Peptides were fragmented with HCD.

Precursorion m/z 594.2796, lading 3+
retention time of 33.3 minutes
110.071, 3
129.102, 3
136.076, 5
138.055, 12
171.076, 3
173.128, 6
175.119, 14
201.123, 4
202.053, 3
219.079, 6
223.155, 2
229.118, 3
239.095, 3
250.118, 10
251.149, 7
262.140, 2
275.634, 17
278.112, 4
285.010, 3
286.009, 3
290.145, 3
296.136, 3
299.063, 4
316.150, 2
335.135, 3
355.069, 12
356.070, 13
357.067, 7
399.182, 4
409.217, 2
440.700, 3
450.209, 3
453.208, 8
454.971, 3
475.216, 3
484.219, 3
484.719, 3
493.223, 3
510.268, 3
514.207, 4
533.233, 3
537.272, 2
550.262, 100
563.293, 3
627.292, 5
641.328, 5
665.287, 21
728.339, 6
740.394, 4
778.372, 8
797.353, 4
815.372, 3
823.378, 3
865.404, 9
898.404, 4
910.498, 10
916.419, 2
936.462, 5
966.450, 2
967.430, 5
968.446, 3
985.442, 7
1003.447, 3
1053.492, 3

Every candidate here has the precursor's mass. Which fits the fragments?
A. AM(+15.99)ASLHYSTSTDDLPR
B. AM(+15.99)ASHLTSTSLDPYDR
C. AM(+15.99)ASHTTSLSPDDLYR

Answer B: AM(+15.99)ASHLTSTSLDPYDR. In terms of matched b and y ions, the counts are 4 for A, 17 for B and 7 for C.

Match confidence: very strong, 99%
Interpreted peaks:
110.071  imm. H
136.076  imm. Y
173.128  internal SL-CO
175.119  y(1)
201.123  internal SL
219.079  b(2)
223.155  internal HL-CO
229.118  internal LD
251.149  internal HL
275.634  y(4)++
290.145  y(2)
296.136  internal ASH
316.150  internal SLD
399.182  b(8)-H2O++
409.217  internal ASHL
450.209  b(5)-CH4SO
453.208  y(3)
475.216  y(8)-NH3++
493.223  b(10)-H2O++
514.207  b(5)
533.233  y(4)-NH3
550.262  y(4)
563.293  b(6)-CH4SO
627.292  b(6)
665.287  y(5)
728.339  b(7)
778.372  y(6)
797.353  b(8)-H2O
815.372  b(8)
865.404  y(7)
898.404  b(9)-H2O
916.419  b(9)
966.450  y(8)
985.442  b(10)-H2O
1003.447  b(10)
1053.492  y(9)